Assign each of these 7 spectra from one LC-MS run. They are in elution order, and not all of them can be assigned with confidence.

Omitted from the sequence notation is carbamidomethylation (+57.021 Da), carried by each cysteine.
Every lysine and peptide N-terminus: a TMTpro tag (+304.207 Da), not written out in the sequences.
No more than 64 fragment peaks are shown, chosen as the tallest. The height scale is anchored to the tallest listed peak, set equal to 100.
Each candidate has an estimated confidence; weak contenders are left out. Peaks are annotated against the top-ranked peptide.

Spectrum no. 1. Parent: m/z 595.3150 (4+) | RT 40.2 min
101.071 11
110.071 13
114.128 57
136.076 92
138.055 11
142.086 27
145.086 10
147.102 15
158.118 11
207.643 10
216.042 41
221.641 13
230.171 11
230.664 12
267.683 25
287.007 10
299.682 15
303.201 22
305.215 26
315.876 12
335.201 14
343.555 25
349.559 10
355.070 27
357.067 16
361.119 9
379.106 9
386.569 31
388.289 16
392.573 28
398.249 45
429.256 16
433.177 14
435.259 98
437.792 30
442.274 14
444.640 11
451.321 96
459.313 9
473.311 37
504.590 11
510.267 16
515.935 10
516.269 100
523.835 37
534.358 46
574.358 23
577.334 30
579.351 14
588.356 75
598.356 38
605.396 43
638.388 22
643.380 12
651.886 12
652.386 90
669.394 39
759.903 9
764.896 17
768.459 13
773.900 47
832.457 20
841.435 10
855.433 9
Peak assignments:
451.321,y1+
598.356,y2+
299.682,y2++
669.394,y3+
335.201,y3++
832.457,y4+
442.274,b1+
221.641,b1++
437.792,b2++
473.311,b3++
315.876,b3+++
523.835,b4++
349.559,b4+++
588.356,b5++
392.573,b5+++
652.386,b6++
435.259,b6+++
773.900,b7++
516.269,b7+++
855.433,b8++
534.358,y2-CH4SO+
267.683,y2-CH4SO++
605.396,y3-CH4SO+
303.201,y3-CH4SO++
768.459,y4-CH4SO+
579.351,b5-H2O++
643.380,b6-H2O++
764.896,b7-H2O++
101.071,Imm-Q
110.071,Imm-H
136.076,Imm-Y
216.042,Imm-Y(ph)
305.215,whole tag
Peptide call: HKATEQY(+79.97)YAM(+15.99)K, probability 99%
Cleavages seen: 10 of 10

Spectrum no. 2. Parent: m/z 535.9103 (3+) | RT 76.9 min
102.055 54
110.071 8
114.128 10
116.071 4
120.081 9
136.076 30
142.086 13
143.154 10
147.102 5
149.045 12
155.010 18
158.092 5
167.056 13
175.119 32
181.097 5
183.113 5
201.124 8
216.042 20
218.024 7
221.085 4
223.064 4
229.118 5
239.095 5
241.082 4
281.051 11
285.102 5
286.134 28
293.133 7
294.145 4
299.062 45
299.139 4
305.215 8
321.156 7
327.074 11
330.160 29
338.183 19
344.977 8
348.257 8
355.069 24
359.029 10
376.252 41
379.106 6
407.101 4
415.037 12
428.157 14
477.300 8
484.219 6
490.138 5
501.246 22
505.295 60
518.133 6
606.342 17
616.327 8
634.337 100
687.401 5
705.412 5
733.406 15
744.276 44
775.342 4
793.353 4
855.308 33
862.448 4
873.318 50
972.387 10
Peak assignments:
175.119,y1+
338.183,y2+
501.246,y3+
744.276,y4+
873.318,y5+
972.387,y6+
376.252,b1+
505.295,b2+
634.337,b3+
733.406,b4+
862.448,b5+
158.092,y1-NH3+
321.156,y2-NH3+
484.219,y3-NH3+
855.308,y5-H2O+
428.157,y5-H2O++
616.327,b3-H2O+
348.257,a1+
477.300,a2+
606.342,a3+
705.412,a4+
201.124,EV-CO internal
229.118,EV internal
379.106,Y(+79.97)Y-CO internal
407.101,Y(+79.97)Y internal
102.055,Imm-E
136.076,Imm-Y
216.042,Imm-Y(ph)
305.215,whole tag
Peptide call: AEEVEY(+79.97)YYR, probability 98%
Cleavages seen: 8 of 8

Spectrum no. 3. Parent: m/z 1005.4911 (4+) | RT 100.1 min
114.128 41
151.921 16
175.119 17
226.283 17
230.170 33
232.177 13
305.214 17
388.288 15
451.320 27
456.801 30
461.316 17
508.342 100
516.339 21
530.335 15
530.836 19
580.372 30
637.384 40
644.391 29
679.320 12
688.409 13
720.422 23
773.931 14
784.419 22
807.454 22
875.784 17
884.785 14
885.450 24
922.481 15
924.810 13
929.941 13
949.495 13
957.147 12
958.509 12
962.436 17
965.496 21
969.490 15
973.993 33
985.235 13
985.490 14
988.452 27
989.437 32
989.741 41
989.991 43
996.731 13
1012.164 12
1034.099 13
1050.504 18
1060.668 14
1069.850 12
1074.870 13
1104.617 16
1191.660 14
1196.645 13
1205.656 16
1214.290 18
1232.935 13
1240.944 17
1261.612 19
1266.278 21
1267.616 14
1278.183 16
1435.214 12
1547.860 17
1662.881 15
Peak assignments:
451.320,y1+
508.342,y2+
637.384,y3+
784.419,y4+
461.316,b1+
456.801,b5++
530.335,b6++
644.391,b8++
773.931,b11++
1104.617,b14++
884.785,b17+++
720.422,y4-CH4SO+
807.454,y5-CH4SO+
922.481,y6-CH4SO+
1196.645,b16-NH3++
1435.214,b19-NH3++
305.214,whole tag
530.836,b6++ isotope
Peptide call: RPIIQFVESGDDKNSNY(+79.97)FSM(+15.99)DSM(+15.99)EGK, probability 55%; RPIIQFVESGDDKNSNYFSM(+15.99)DS(+79.97)M(+15.99)EGK, probability 15%; RPIIQFVESGDDKNSNYFS(+79.97)M(+15.99)DSM(+15.99)EGK, probability 10%; RPIIQFVESGDDKNS(+79.97)NYFSM(+15.99)DSM(+15.99)EGK, probability 5%
Same sequence; the site is what is uncertain.

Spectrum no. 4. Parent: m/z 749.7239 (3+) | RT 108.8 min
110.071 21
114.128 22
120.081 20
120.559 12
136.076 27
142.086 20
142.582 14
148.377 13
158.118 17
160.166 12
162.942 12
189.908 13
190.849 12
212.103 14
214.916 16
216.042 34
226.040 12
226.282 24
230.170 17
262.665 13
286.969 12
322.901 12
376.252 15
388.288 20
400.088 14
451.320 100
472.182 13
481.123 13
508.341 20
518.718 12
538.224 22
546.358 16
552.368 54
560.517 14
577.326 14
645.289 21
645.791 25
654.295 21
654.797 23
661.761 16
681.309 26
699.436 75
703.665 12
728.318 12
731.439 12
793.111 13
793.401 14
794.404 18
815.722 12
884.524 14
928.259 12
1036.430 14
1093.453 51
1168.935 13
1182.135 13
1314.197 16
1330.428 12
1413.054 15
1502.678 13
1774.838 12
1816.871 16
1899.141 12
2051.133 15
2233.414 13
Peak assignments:
451.320,y1+
552.368,y2+
699.436,y3+
376.252,b1+
577.326,b3+
793.401,b5+
1036.430,b6+
1093.453,b7+
120.081,Imm-F
136.076,Imm-Y
216.042,Imm-Y(ph)
Peptide call: ANSTDY(+79.97)GLTAAVFTK, probability 99%
Cleavages seen: 8 of 14

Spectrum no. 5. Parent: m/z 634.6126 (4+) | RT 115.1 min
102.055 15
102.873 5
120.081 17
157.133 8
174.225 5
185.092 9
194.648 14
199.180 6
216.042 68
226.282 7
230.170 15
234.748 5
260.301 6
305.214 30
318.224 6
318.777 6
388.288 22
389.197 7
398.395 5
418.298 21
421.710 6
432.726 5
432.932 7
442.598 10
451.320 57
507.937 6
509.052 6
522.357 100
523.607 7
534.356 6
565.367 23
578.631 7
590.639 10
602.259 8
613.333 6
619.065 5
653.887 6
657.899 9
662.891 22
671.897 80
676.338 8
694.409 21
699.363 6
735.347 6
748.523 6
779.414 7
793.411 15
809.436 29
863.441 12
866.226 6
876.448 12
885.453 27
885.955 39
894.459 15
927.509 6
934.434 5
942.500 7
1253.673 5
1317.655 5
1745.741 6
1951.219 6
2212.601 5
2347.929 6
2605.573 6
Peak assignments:
451.320,y1+
522.357,y2+
318.224,y3++
748.523,y4+
418.298,b1+
565.367,b2+
694.409,b3+
809.436,b4+
671.897,b6++
793.411,b7++
894.459,b9++
662.891,b6-H2O++
885.453,b9-H2O++
534.356,TK internal
676.338,KY(+79.97) internal
102.055,Imm-E
120.081,Imm-F
216.042,Imm-Y(ph)
305.214,whole tag
885.955,b9-H2O++ isotope
Peptide call: LFEDTKY(+79.97)TTLIAK, probability 98%
Cleavages seen: 10 of 12

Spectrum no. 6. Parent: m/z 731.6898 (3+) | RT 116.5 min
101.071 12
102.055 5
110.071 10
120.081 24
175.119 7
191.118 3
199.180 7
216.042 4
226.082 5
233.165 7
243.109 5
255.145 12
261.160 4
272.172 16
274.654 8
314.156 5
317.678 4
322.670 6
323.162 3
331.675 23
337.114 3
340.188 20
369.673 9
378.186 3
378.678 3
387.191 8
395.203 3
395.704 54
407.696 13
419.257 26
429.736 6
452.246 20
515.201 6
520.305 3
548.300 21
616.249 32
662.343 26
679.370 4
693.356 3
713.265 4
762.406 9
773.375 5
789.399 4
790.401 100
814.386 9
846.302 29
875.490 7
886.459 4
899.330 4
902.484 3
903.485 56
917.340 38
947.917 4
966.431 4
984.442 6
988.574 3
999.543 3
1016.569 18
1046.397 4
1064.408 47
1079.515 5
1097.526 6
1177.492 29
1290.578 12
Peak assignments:
175.119,y1+
272.172,y2+
515.201,y3+
616.249,y4+
846.302,y6+
917.340,y7+
1064.408,y8+
1177.492,y9+
1290.578,y10+
419.257,b1+
548.300,b2+
662.343,b3+
790.401,b4+
903.485,b5+
1016.569,b6+
255.145,y2-NH3+
713.265,y5-H2O+
899.330,y7-H2O+
1046.397,y8-H2O+
814.386,y13-H2O++
773.375,b4-NH3+
886.459,b5-NH3+
999.543,b6-NH3+
520.305,a2+
762.406,a4+
875.490,a5+
988.574,a6+
233.165,IF-CO internal
243.109,NQ internal
261.160,IF internal
101.071,Imm-Q
102.055,Imm-E
120.081,Imm-F
216.042,Imm-Y(ph)
Peptide call: NENQLIIFADDTY(+79.97)PR, probability 99%
Cleavages seen: 13 of 14

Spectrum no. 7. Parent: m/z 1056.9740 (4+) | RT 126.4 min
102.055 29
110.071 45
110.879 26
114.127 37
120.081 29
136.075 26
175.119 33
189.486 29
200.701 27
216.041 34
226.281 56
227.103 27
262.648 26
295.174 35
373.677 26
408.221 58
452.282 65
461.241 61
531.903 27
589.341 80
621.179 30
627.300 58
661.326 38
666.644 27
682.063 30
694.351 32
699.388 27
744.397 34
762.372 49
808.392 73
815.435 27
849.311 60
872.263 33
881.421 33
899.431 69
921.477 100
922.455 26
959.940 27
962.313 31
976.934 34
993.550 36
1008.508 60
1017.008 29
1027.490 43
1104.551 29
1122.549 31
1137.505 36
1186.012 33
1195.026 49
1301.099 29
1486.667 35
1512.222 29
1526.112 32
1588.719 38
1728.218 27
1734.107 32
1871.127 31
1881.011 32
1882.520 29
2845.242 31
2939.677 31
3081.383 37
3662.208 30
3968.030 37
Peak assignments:
175.119,y1+
661.326,y6+
762.372,y7+
899.431,y8+
1027.490,y9+
1486.667,y13+
1137.505,y20++
694.351,b4+
808.392,b5+
921.477,b6+
1008.508,b7+
1122.549,b8+
881.421,y8-H2O+
1186.012,y21-NH3++
744.397,b5-CH4SO+
1104.551,b8-H2O+
102.055,Imm-E
110.071,Imm-H
136.075,Imm-Y
216.041,Imm-Y(ph)
Peptide call: AM(+15.99)NGNLSNMY(+79.97)EVLNNNEESLTCGIEQHTGENVSR, probability 85%
Cleavages seen: 12 of 33

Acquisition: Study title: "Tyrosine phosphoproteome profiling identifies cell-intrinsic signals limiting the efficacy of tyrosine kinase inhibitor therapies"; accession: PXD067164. Species: Homo sapiens. Sample conditions: material: cultured cancer cells; medium: RPMI-1640 with 10% FBS; extract: phosphotyrosine peptide immunoprecipitation then Fe-NTA enrichment. The proteins had been digested by trypsin. Run on Orbitrap Exploris 480, fragmented with HCD.